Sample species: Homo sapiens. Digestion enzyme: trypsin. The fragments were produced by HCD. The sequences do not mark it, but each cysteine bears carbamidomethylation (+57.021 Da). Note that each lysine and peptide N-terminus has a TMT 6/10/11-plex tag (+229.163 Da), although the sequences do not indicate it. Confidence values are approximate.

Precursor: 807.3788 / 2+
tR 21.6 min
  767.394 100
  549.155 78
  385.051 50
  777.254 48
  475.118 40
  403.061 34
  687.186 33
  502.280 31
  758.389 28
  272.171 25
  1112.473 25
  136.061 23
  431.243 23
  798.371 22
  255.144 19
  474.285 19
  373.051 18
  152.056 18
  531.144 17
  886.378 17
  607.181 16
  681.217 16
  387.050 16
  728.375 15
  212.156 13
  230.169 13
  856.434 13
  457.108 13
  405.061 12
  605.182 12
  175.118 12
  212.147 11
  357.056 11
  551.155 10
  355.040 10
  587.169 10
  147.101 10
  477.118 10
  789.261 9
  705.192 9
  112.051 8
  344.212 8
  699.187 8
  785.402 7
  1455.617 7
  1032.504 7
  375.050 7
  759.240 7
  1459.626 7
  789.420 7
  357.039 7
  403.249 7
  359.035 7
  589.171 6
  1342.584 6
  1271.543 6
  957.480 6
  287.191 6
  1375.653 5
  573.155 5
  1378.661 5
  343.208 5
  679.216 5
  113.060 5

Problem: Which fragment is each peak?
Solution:
ion	m/z
b(4)	502.280
parent-H3PO4++	758.389
y(2)	272.171
y(10)	1112.473
b(3)	431.243
parent-H2O++	798.371
y(2)-NH3	255.144
a(4)	474.285
y(8)	886.378
b(6)	728.375
intact tag	230.169
b(8)	856.434
y(1)	175.118
b(2)	344.212
b(7)	785.402
a(3)	403.249
b(12)	1342.584
b(11)	1271.543
b(9)	957.480
b(1)	287.191
y(3)	343.208

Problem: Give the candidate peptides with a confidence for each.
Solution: GGSAPEGATY(+79.97)AAPR (almost certain)